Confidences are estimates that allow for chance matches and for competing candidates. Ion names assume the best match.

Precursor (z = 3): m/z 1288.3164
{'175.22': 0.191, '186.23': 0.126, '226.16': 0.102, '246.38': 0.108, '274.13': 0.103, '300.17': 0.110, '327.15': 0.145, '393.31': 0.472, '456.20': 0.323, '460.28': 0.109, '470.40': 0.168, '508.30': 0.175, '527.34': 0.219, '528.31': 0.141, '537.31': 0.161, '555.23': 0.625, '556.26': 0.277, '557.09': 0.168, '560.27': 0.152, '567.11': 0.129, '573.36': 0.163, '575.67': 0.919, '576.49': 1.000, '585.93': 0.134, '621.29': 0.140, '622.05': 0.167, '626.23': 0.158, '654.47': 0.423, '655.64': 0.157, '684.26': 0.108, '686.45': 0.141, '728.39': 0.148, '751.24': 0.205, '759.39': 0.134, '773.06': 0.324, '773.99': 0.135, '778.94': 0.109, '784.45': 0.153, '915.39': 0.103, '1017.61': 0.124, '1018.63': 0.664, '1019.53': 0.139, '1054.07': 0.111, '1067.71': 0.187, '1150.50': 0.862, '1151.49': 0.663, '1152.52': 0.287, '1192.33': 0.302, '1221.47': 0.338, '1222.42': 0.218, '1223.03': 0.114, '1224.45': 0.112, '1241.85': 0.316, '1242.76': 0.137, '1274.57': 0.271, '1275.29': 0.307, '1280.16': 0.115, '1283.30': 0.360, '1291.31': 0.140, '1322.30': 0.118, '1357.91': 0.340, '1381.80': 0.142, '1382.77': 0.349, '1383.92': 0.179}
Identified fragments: {"y1": 175.22, "y2": 246.38, "y3": 393.31, "y4": 508.30, "y5": 621.29, "y6": 784.45, "y9^2": 527.34, "y10": 1150.50, "y11": 1221.47, "y12": 1381.80, "y20^2": 1067.71, "b2": 300.17, "b3": 460.28, "b4": 573.36, "b6": 759.39, "b13^2": 773.06, "b22^2": 1192.33, "b23^2": 1241.85, "b4-H2O": 555.23, "b4-H2O+i": 556.26, "y10+i": 1151.49, "y11+i": 1222.42}
Plausible peptides: {"K(carb)KC(cam)LGELIC(cam)TLNAANVPAGTEVVC(cam)APPTAYIDFAR": 0.75, "KK(carb)C(cam)LGELIC(cam)TLNAANVPAGTEVVC(cam)APPTAYIDFAR": 0.15}
Localization is not certain.
Taxon: Mus musculus

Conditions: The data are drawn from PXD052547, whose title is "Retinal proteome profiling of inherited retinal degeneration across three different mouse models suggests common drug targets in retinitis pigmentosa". Organism(s): Mus musculus. Retinas lysed in 8 M urea buffer with sonication, FASP digestion (DTT/iodoacetamide, trypsin), C18 desalting; label-free LC-MS/MS on Orbitrap Fusion Lumos in data-dependent acquisition mode, MaxQuant/MaxLFQ quantification. Experimental condition: material: retina; genotype: RhoP23H/WT heterozygous; health: retinitis pigmentosa model (autosomal dominant). The peptides come from proteins digested with trypsin. Data were collected with HCD fragmentation on Orbitrap Fusion Lumos. Fragment masses are of low resolution, good to about 0.5 m/z.